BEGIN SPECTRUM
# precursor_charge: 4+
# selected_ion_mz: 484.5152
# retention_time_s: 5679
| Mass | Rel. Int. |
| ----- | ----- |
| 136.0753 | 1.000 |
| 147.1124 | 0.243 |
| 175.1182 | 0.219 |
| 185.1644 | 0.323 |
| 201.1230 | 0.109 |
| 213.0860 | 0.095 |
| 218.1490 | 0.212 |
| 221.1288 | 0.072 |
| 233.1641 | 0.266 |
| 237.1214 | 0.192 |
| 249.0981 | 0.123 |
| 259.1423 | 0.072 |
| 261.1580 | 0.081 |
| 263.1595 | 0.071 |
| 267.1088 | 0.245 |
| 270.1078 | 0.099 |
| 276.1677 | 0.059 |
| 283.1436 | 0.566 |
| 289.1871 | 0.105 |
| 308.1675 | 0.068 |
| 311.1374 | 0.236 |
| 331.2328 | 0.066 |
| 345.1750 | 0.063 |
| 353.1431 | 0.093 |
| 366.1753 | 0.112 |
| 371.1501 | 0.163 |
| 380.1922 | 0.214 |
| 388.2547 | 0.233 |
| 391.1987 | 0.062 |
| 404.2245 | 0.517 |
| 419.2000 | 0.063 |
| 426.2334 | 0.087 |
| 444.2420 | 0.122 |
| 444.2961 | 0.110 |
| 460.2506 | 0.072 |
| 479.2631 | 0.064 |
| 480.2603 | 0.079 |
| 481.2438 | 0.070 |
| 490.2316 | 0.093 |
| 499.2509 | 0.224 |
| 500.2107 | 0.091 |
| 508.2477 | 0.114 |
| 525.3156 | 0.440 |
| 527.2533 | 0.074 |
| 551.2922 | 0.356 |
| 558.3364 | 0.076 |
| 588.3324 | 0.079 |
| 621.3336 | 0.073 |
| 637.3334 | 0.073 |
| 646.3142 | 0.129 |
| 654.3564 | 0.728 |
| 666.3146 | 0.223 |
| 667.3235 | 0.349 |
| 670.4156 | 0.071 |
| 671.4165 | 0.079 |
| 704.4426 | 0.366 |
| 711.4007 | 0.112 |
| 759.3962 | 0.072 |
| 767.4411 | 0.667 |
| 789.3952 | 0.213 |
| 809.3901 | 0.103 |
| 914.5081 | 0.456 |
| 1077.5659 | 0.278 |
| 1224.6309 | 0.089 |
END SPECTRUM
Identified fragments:
136.0753  immonium Y
147.1124  y1
185.1644  a2
201.1230  y2-17
213.0860  int. PD
218.1490  y2
233.1641  int. FI-28
249.0981  int. EH-18
261.1580  int. FI
263.1595  y5(2+)
267.1088  int. EH
270.1078  int. PDG
283.1436  int. FY-28
289.1871  y3
311.1374  int. FY
366.1753  int. EHV
380.1922  int. IEH
388.2547  y4
479.2631  int. IEHV
480.2603  prec-17(4+)
525.3156  y5
637.3334  y6-17
654.3564  y6
711.4007  b7
767.4411  y7
789.3952  y14-17(2+)
914.5081  y8
1077.5659  y9
1224.6309  y10
Interpretation: VLKPDGTFYFIEHVAAK - confident, 99%
PTMs: none
Formula: C93H139N21O24
Precursor mass error: +0.8 ppm
Matched intensity: 61%
Backbone bonds with an ion: 10 of 16
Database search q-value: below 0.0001
Neutral mass: 1934.032 Da
Order taken from the database: V1-T7

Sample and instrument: The sample was taken from Mytilus edulis. Sample details: material: digestive gland mitochondria; extract: phosphoprotein enrichment; treatment: normoxic control. Digestion protease: trypsin. Mass spectrometer used: Q Exactive.